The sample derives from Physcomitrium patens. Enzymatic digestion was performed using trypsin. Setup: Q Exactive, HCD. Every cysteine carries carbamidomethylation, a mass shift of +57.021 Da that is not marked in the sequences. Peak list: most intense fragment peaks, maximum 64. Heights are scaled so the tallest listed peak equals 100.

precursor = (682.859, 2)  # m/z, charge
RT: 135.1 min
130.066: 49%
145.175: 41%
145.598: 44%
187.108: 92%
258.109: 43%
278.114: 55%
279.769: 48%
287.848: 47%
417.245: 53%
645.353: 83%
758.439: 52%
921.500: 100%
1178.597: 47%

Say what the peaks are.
{"b2+": 187.108, "internal EQ": 258.109, "y3+": 417.245, "y5+": 645.353, "y6+": 758.439, "y7+": 921.500, "y9+": 1178.597}

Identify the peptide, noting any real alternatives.
VSEQYLLDIER [99%]

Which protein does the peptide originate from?
L-ascorbate peroxidase (LOC112273527, A0A7I4C0D3), residues 11 to 21.

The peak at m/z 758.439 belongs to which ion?
That peak, m/z 758.439, is y6+: the last 6 residues (LLDIER), charge 1+.